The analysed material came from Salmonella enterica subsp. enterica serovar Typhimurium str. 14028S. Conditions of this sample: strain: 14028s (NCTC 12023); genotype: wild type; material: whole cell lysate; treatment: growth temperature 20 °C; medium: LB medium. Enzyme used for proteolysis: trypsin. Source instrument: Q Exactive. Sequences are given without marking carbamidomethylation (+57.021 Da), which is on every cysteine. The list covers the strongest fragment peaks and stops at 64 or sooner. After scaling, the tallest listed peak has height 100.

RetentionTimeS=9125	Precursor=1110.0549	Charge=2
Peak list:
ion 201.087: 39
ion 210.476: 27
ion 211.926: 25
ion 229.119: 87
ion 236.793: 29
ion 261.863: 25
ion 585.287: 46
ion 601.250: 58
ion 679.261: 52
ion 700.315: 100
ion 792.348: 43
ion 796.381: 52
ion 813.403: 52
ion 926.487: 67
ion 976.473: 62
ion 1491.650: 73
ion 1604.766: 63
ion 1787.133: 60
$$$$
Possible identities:
- IDNEEVLIM(+15.99)SESDILAIVEA | 0.90
Modifications: oxidation on M9
Molecular formula: C95H159N21O37S
Monoisotopic mass: 2218.0926 Da
Cleavages seen: 7 of 19
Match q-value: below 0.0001
Protein's organism: Salmonella typhimurium
Order not fixed by the main ion series: I1-D2, N3-E5, M9-D13, L15-A20
Explained peaks:
201.087 → y2-H2O
229.119 → b2
601.250 → b5
700.315 → b6
796.381 → b7-NH3
813.403 → b7
926.487 → b8
1491.650 → b13
1604.766 → b14